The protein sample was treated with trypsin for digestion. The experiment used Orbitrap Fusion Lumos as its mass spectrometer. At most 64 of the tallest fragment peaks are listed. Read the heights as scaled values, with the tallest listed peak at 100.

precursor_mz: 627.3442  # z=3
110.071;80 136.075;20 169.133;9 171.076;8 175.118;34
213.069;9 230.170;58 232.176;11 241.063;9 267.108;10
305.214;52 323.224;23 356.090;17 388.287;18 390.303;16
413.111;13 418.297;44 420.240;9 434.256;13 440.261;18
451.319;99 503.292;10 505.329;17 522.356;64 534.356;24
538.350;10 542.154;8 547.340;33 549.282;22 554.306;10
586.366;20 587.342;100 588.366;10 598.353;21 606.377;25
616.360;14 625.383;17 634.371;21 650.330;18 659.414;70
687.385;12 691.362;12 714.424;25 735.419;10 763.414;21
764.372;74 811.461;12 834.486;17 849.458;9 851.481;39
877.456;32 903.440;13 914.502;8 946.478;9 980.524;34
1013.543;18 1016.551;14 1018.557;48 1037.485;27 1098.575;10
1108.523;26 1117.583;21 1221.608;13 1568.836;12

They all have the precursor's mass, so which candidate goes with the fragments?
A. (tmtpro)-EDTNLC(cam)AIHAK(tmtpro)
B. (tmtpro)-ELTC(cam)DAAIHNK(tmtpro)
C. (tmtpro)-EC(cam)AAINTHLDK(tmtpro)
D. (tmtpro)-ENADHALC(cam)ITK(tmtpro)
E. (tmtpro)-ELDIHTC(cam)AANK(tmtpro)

A. Matched b and y ions: 11 for A, 3 for B, 3 for C, 2 for D and 4 for E.

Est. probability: 0.99
Peaks accounted for:
- 451.32: y1
- 522.36: y2
- 659.41: y3
- 434.26: b1
- 549.28: b2
- 650.33: b3
- 764.37: b4
- 877.46: b5
- 1037.49: b6
- 1108.52: b7
- 1221.61: b8
- 505.33: y2-17
- 849.46: a5
- 110.07: H immonium
- 305.21: whole tag